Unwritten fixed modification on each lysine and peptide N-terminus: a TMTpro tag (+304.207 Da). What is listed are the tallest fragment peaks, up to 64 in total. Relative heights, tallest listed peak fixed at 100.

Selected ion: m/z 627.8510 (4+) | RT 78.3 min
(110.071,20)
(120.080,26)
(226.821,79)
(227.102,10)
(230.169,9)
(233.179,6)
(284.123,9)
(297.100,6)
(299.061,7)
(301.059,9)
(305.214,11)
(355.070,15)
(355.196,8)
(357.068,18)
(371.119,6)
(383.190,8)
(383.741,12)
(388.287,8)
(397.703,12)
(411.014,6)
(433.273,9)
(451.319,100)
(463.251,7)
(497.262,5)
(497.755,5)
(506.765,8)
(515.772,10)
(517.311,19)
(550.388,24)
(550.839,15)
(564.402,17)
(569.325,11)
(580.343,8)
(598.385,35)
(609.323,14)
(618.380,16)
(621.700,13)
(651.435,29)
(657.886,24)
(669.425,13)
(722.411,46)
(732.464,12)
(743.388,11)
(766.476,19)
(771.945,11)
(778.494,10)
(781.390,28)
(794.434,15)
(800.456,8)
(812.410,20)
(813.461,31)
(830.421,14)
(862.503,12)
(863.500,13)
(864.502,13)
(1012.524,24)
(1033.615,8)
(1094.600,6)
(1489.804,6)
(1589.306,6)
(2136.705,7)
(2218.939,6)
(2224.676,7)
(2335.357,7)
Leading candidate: TYSSSLSFAGVAPEGVTVK [90%]
Mods: only the fixed ones; Theoretical neutral mass: 2507.3769 Da; Error: -0.8 ppm; Explained intensity: 34%; Backbone bonds with an ion: 7 of 18; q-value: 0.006; Protein's organism: Bdellovibrio bacteriovorus; Precursor neutral mass: 2507.375 Da
Annotation:
120.080: F immonium
284.123: internal-PEG
305.214: whole tag
383.190: internal-PEGV
451.319: y1
517.311: y7^2+
550.388: y2
569.325: b2
651.435: y3
657.886: y11-17^2+
743.388: b4
812.410: b5-18
830.421: b5
1012.524: b7-18
1033.615: y7

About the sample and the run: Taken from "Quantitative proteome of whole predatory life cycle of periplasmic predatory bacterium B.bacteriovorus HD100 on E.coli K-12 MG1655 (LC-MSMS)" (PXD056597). The sample was taken from Bdellovibrio bacteriovorus HD100. Conditions of this sample: strain: HD100 and K-12 MG1655; material: cell pellet; genotype: wild type; medium: Ca/HEPES buffer. Digestion was done with trypsin. Note that the instrument was Orbitrap Fusion Lumos.